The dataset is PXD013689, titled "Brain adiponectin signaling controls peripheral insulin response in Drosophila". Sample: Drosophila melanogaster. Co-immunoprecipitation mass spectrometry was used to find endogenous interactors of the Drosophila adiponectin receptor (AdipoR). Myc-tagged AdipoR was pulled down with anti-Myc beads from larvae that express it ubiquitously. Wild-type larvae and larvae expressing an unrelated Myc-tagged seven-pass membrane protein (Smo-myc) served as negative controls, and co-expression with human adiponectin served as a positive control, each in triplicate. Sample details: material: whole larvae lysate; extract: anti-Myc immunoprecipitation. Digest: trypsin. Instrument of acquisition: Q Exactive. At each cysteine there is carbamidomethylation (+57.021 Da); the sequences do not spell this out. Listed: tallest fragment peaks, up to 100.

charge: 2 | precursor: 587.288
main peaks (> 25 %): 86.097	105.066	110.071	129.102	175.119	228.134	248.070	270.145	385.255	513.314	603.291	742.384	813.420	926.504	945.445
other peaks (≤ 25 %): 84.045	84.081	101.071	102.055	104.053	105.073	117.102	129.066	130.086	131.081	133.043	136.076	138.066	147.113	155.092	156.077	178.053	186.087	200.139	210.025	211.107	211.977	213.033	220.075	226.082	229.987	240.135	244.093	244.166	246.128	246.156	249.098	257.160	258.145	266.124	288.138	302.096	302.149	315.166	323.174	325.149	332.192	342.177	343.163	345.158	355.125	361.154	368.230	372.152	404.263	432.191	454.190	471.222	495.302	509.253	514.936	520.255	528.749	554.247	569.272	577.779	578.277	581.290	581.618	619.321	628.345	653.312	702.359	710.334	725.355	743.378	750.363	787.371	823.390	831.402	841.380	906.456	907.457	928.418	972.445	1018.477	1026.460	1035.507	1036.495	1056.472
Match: SCLANDQPIR
Conf.: 99%
Mods: only the fixed ones; Molecular formula: C47H80N16O17S; Calculated mass: 1172.5608 Da; Matched intensity: 36%; Backbone bonds with an ion: 7 of 9; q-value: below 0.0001; Protein: Nidogen (Ndg, A1Z877); Neutral mass: 1172.561 Da; Order taken from the database: S1-C2, P8-I9
Ion assignments: 84.045 = imm. Q-NH3, 86.097 = imm. L/I, 101.071 = imm. Q, 133.043 = imm. C(cam), 175.119 = y1, 220.075 = a2, 248.070 = b2, 345.158 = internal CLA, 361.154 = b3, 368.230 = y3-NH3, 385.255 = y3, 432.191 = b4, 495.302 = y4-H2O, 513.314 = y4, 578.277 = precursor-H2O 2+, 628.345 = y5, 725.355 = y6-NH3, 742.384 = y6, 813.420 = y7, 926.504 = y8